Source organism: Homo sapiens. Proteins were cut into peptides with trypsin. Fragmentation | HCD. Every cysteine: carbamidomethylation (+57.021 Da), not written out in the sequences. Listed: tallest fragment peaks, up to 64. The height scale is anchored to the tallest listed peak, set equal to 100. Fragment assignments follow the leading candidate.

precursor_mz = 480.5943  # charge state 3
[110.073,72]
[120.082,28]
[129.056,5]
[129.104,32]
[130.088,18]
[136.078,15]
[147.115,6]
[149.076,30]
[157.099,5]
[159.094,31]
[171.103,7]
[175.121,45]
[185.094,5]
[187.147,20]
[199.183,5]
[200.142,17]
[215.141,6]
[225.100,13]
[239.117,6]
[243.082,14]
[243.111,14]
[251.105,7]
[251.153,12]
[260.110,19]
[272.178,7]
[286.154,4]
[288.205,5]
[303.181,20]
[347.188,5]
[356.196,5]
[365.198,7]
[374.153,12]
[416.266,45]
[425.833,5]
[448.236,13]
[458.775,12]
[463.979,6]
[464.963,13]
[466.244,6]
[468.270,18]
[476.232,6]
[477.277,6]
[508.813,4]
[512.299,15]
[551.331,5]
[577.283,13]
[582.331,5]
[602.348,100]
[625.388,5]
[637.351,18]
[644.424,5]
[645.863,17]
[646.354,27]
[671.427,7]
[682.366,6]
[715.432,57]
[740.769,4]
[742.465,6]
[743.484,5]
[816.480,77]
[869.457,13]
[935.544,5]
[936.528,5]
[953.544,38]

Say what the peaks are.
175.121 y1 +R; 303.181 y2 +Q; 416.266 y3 +L; 602.348 y4 +W; 715.432 y5 +L; 816.480 y6 +T; 953.544 y7 +H; 477.277 y7(2+); 260.110 b2 +MQ; 374.153 b3 +N; 286.154 y2-NH3; 468.270 y7-H2O(2+); 582.331 y9-NH3(2+); 645.863 y10-H2O(2+); 646.354 y10-NH3(2+); 243.082 b2-NH3; 187.147 int. TL-CO; 215.141 int. TL; 239.117 int. HT; 243.111 int. QN; 251.153 int. LH; 356.196 int. QNL; 365.198 int. NLH; 466.244 int. NLHT; 110.073 H immonium; 159.094 W immonium

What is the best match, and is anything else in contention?
1. MQNLHTLWLQR (confidence 99%)